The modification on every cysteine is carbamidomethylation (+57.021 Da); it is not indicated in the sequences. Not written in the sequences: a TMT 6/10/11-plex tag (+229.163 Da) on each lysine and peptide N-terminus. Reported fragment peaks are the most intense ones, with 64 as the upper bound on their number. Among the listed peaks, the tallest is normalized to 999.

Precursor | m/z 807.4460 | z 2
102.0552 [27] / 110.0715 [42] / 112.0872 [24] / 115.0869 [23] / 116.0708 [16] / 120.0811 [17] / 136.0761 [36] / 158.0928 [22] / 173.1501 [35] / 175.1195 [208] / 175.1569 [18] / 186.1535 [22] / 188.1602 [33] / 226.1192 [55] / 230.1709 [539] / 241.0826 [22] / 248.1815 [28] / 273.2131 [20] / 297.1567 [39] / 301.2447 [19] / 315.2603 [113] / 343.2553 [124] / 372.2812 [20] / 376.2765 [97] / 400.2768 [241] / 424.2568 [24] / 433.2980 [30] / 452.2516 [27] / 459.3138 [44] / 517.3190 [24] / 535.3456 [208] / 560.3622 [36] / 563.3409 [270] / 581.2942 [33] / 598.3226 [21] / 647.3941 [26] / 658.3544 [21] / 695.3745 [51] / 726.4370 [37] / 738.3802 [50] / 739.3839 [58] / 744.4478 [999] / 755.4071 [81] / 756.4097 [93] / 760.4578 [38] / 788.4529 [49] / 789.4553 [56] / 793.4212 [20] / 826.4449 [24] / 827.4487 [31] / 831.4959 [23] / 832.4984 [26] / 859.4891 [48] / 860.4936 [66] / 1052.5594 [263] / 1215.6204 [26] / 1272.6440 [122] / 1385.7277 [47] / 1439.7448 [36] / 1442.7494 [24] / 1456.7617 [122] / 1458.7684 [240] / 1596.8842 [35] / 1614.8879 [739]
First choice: LGYPQAPPSGLER 99%
Modified residues: only the fixed ones; Theoretical neutral mass: 1612.8776 Da; Share of listed intensity explained: 38%; Bonds covered: 7 of 12; Protein match: Kin of IRRE-like protein 1 (KIRREL1, Q96J84); Protein positions: 706-718; Species: Homo sapiens; Stretches of unproven order: P4-Q5, P8-E12
Assignments:
y1	175.1195
y6	658.3544
y7	755.4071
y8	826.4449
b1	343.2553
b2	400.2768
b3	563.3409
b5	788.4529
b6	859.4891
y1-NH3	158.0928
y7-NH3	738.3802
a1	315.2603
a2	372.2812
a3	535.3456
a5	760.4578
a6	831.4959
int. PQA	297.1567
int. PPSGL	452.2516
int. PPSGLE	581.2942
imm. E	102.0552
imm. R-NH3	112.0872
imm. Y	136.0761
cleaved tag	230.1709

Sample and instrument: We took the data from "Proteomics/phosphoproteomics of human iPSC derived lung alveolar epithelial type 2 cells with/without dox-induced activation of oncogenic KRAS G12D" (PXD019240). The analysed material came from Homo sapiens. Recorded for this sample: strain: iPSC line with NKX2-1 GFP and SFTPC tdTomato reporters; material: iPSC-derived alveolar epithelial type 2 cells; genotype: doxycycline-inducible KRAS G12D in AAVS1; extract: whole proteome; tmt mix: doxycycline vs vehicle. The peptides result from digestion with trypsin. Instrument of acquisition: Q Exactive HF-X. Fragment peaks have been charge-reduced to 1+ wherever their charge could be determined.